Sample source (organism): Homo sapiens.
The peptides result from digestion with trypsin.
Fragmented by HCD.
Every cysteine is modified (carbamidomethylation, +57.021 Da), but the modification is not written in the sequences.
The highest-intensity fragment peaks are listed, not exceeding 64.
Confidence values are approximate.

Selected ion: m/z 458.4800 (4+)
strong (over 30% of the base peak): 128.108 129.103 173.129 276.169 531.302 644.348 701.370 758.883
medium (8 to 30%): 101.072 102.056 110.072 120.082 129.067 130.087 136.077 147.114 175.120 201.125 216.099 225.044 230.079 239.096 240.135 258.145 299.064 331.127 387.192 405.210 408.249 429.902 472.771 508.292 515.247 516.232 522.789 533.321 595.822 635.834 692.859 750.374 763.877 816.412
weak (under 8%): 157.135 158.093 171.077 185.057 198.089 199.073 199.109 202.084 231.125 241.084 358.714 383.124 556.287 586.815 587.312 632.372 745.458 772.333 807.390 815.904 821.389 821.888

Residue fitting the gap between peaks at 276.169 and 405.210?
The separation is 129.041, consistent with glutamate (E) at residue mass 129.043.

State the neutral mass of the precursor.
1829.891 Da, obtained as 4 × (m/z − 1.00728).

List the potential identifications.
1) VTNDNPECRLVKETR (prob. 90%)

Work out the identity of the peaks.
mz,ion
175.120,y1
276.169,y2
405.210,y3
632.372,y5
745.458,y6
531.302,y8++
595.822,y9++
644.348,y10++
429.902,y10+++
701.370,y11++
758.883,y12++
815.904,y13++
201.125,b2
158.093,y1-NH3
522.789,y8-NH3++
586.815,y9-H2O++
587.312,y9-NH3++
635.834,y10-NH3++
692.859,y11-NH3++
750.374,y12-NH3++
807.390,y13-NH3++
173.129,a2
198.089,int(TN-H2O)
202.084,int(ND-CO)
216.099,int(TN)
230.079,int(ND)
240.135,int(KE-H2O)
258.145,int(KE)
331.127,int(TND)
102.056,immonium E
816.412,y13++ M+1

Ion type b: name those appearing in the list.
b2.